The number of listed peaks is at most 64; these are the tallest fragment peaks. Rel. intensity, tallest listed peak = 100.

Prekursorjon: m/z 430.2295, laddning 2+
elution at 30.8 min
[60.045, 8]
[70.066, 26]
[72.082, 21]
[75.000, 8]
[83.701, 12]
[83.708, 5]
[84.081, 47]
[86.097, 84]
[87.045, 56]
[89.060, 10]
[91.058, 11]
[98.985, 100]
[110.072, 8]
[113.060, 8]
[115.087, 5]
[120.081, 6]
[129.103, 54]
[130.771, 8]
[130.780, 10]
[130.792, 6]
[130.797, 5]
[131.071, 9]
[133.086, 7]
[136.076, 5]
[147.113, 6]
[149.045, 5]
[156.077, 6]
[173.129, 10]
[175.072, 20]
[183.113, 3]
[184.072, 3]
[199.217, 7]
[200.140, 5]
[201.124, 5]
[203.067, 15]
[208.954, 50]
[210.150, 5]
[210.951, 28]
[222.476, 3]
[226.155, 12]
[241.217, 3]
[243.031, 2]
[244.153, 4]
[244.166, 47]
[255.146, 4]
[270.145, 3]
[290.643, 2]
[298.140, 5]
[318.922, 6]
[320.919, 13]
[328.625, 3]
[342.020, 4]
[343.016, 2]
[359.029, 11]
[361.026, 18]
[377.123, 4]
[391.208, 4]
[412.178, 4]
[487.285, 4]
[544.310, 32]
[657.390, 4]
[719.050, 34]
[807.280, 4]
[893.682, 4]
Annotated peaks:
- y1 +K, 147.113
- y2 +P, 244.166
- y5 +GSV, 487.285
- y6 +G, 544.310
- y7 +L, 657.390
- b2 +DS, 203.067
- y1-18, 129.103
- y2-18, 226.155
- b3-18, 298.140
- a2, 175.072
- immonium S, 60.045
- immonium P, 70.066
- immonium V, 72.082
- immonium K-17, 84.081
- immonium L/I, 86.097
Candidates:
#1 DSLGGSVPK	high, 99%
Modifications: none | Calculated monoisotopic mass: 858.4447 Da | Share of listed intensity explained: 41% | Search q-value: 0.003 | Protein match: Ras-responsive element-binding protein 1 (RREB1, Q92766) | Organism: Homo sapiens | Precursor neutral mass: 858.444 Da | Residues whose order the peaks leave open: D1-S2, G5-V7

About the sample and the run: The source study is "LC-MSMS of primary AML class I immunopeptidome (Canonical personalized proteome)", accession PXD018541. organism=Homo sapiens. Sample details: material: leukemic blasts; clinical group: acute myeloid leukemia; extract: MHC class I peptides. Prep note: protease digestion skipped. Mass spectrometer used: Q Exactive HF.